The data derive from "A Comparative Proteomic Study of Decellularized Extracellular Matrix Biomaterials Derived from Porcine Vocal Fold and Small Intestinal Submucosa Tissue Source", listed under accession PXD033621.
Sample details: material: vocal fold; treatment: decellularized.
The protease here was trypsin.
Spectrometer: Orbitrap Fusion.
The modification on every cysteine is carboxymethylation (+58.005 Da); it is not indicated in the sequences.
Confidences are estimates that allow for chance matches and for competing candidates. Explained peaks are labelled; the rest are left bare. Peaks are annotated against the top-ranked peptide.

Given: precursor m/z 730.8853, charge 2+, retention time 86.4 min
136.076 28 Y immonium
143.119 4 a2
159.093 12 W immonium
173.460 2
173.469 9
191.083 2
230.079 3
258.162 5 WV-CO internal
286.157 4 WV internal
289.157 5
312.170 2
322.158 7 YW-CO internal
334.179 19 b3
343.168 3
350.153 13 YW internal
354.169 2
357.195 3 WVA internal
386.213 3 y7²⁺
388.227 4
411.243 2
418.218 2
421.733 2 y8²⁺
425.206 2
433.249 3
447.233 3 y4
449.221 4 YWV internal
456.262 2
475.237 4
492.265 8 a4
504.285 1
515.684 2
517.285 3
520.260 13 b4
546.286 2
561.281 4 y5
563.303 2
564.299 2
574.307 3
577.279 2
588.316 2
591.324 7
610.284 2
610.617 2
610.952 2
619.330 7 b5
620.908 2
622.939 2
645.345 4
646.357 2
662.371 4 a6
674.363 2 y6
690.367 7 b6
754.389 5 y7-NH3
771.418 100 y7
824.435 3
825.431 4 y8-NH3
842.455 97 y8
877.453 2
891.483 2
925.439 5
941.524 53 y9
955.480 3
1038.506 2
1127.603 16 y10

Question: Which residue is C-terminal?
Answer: It is arginine (R).

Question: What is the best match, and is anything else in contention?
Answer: GLYWVAPLNTNGR (confidence 0.99)

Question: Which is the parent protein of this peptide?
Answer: Olfactomedin 4 (A0A8D1XEM5), residues 266 to 278 (shared; other genes: 23).